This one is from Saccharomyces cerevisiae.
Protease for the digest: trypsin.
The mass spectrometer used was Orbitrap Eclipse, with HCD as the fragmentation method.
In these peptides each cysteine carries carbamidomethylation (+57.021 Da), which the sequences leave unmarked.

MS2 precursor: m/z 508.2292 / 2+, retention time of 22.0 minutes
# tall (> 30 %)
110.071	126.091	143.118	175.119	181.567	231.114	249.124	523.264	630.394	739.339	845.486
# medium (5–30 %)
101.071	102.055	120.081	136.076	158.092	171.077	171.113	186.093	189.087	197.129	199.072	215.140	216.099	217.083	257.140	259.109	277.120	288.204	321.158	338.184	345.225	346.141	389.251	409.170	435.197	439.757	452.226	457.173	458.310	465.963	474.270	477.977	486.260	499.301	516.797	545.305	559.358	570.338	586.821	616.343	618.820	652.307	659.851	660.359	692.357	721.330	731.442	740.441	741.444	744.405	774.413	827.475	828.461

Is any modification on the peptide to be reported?
None to report.

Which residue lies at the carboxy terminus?
Arginine, R.

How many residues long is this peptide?
8 residues long.

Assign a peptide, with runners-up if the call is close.
#1 EFSEANYR (confidence 99%)

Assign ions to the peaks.
ion	m/z
a1	102.055
imm(F)	120.081
imm(Y)	136.076
y1-NH3	158.092
y1	175.119
a2	249.124
b2-H2O	259.109
b2	277.120
y2-NH3	321.158
y2	338.184
b3-H2O	346.141
y3-NH3	435.197
y3	452.226
y4	523.264
y5	652.307
y6-H2O	721.330
y6	739.339

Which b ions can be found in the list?
b2.

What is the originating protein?
Nuclear mRNA export protein SAC3 (SAC3, P46674), residues 750 to 757.

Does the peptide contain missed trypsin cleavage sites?
No site was missed.

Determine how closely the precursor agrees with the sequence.
The m/z should be 508.2276 in theory, so the error is +3.1 ppm.